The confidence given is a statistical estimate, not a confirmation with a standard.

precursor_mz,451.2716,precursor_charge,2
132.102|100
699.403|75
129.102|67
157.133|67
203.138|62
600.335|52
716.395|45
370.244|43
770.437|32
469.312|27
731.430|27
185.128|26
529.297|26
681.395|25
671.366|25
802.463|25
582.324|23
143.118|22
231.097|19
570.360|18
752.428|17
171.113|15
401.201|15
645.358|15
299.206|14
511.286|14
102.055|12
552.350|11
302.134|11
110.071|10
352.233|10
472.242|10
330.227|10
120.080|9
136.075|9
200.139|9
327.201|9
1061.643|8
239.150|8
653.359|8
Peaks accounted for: 132.102 -> y1 | 203.138 -> y2 | 731.430 -> y7 | 171.113 -> b2 | 299.206 -> b3 | 469.312 -> b5 | 570.360 -> b6 | 699.403 -> b7 | 770.437 -> b8 | 185.128 -> y2-H2O | 552.350 -> b6-H2O | 681.395 -> b7-H2O | 752.428 -> b8-H2O | 143.118 -> a2 | 231.097 -> internal TE | 302.134 -> internal TEA | 401.201 -> internal GLTE | 102.055 -> E immonium
Peptide candidates: {"AVKGLTEAL": "confident, 99%"}
Calculated monoisotopic mass: 900.5280 Da | Error: +0.7 ppm | Precursor neutral mass: 900.529 Da | Order taken from the database: A1-V2, G4-L5

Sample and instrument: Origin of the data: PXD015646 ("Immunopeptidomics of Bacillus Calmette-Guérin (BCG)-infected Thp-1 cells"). Sample details: organism: Homo sapiens infected with Mycobacterium bovis BCG; strain: THP-1; material: macrophage-like cells (PMA-differentiated); treatment: infection with BCG-GFP; extract: HLA class I-bound peptides (W6/32 immunoprecipitation); fraction: pooled odd HPLC fractions. The peptides were not produced by a protease digestion step. Instrument | Orbitrap Fusion Lumos.